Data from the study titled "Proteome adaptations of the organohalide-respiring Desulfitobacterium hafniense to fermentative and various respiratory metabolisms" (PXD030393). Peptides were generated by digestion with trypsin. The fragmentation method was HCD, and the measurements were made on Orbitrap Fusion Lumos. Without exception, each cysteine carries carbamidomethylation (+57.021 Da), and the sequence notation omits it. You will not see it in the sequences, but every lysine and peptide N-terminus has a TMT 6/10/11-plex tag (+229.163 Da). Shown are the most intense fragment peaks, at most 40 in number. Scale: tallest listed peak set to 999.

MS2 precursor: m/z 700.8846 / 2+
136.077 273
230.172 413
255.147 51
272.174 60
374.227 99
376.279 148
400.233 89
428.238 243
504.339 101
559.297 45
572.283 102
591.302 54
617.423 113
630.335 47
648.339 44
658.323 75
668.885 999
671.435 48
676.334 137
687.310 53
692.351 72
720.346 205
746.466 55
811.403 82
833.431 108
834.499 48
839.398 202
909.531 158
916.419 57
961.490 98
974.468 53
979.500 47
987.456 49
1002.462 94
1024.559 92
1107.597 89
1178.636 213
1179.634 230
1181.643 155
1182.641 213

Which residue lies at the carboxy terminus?
Lysine, written K.

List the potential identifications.
M(ox)DYELQK (0.99)

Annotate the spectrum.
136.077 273 immonium Y
230.172 413 intact tag
255.147 51 ?
272.174 60 ?
374.227 99 ?
376.279 148 y1
400.233 89 ?
428.238 243 b2-CH4SO
504.339 101 y2
559.297 45 ?
572.283 102 ?
591.302 54 b3-CH4SO
617.423 113 y3
630.335 47 ?
648.339 44 ?
658.323 75 ?
668.885 999 p-CH4SO 2+
671.435 48 ?
676.334 137 ?
687.310 53 ?
692.351 72 ?
720.346 205 b4-CH4SO
746.466 55 y4
811.403 82 ?
833.431 108 b5-CH4SO
834.499 48 ?
839.398 202 ?
909.531 158 y5
916.419 57 ?
961.490 98 b6-CH4SO
974.468 53 ?
979.500 47 ?
987.456 49 ?
1002.462 94 ?
1024.559 92 y6
1107.597 89 ?
1178.636 213 ?
1179.634 230 ?
1181.643 155 ?
1182.641 213 ?
Probably mixed in: QCGTYYLATQDGDQPR, charge 3, m/z 701.34; its peaks: y2 at 272.17 | y3 at 400.23 | y5 at 572.28 | b4 at 676.33 | y6 at 687.31 | b5 at 839.40 | y8 at 916.42 | y9 at 987.46 | b6 at 1002.46